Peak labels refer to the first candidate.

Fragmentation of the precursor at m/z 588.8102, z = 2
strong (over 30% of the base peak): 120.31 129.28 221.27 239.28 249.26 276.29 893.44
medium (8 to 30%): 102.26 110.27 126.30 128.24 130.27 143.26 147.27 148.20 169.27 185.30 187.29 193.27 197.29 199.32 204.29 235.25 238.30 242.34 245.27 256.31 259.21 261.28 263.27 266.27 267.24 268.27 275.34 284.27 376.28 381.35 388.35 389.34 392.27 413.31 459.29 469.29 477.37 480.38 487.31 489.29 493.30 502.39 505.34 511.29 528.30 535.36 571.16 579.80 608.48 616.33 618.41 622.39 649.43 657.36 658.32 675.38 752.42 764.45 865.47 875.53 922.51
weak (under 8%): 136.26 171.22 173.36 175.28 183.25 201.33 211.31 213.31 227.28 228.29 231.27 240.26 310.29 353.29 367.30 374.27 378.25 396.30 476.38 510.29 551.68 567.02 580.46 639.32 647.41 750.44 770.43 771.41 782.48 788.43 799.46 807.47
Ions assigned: 276.29: y2 | 389.34: y3 | 502.39: y4 | 649.43: y5 | 764.45: y6 | 893.44: y7 | 171.22: b1 | 284.27: b2 | 413.31: b3 | 528.30: b4 | 675.38: b5 | 788.43: b6 | 259.21: y2-NH3 | 875.53: y7-H2O | 266.27: b2-H2O | 267.24: b2-NH3 | 396.30: b3-NH3 | 510.29: b4-H2O | 511.29: b4-NH3 | 657.36: b5-H2O | 658.32: b5-NH3 | 770.43: b6-H2O | 256.31: a2 | 647.41: a5 | 579.80: precursor-H2O(2+) | 120.31: imm(F)
Possible identities:
#1 [Acetyl]-QLEDFLIKE, 0.65
#2 something unlisted, 0.35
Measured neutral mass: 1175.606 Da

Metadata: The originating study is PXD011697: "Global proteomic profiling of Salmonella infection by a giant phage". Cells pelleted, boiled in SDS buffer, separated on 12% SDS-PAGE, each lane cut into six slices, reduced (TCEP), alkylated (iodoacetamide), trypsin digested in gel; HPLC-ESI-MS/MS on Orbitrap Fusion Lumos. Recorded for this sample: organism: Salmonella enterica serovar Typhimurium; material: cells; medium: M9CA medium with glucose. Digestion enzyme: trypsin. The data come from Orbitrap Fusion Lumos. Fragment tolerance: 0.5 m/z.